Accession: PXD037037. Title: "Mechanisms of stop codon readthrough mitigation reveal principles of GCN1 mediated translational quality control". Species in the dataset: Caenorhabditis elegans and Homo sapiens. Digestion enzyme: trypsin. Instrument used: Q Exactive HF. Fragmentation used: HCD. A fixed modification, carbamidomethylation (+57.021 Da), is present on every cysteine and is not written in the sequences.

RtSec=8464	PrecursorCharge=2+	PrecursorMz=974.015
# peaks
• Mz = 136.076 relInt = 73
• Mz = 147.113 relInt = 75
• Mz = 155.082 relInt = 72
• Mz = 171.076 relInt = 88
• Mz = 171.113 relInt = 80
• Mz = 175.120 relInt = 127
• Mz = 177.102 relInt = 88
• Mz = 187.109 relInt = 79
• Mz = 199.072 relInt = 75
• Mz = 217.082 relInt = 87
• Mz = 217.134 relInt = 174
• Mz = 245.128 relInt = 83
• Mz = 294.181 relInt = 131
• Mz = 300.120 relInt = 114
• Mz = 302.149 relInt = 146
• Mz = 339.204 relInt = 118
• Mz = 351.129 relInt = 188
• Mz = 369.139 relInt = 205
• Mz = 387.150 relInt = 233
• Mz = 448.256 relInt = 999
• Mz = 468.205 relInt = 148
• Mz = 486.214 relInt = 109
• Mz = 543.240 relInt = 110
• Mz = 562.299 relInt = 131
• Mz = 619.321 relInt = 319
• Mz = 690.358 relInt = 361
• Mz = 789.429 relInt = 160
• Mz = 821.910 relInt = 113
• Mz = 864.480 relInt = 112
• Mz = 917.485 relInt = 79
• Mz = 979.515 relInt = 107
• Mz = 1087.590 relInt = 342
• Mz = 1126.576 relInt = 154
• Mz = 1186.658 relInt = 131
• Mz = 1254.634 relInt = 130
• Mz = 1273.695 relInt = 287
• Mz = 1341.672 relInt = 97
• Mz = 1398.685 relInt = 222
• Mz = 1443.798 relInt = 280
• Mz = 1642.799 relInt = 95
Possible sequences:
1. ESTSVGLSVLGQVAGNPGFK (prob. 99%)
Modifications: none
Molecular formula: C85H139N23O29
Calculated mass: 1946.0109 Da
Intensity explained: 64%
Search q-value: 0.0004
Fragment assignments: 147.113 [y1]; 155.082 [int. PG]; 171.113 [int. GL]; 187.109 [int. SV]; 199.072 [b2-H2O]; 217.082 [b2]; 294.181 [y2]; 300.120 [b3-H2O]; 302.149 [int. PGF]; 387.150 [b4-H2O]; 448.256 [y4]; 543.240 [b6-H2O]; 562.299 [y5]; 619.321 [y6]; 690.358 [y7]; 789.429 [y8]; 917.485 [y9]; 1087.590 [y11]; 1186.658 [y12]; 1273.695 [y13]; 1443.798 [y15]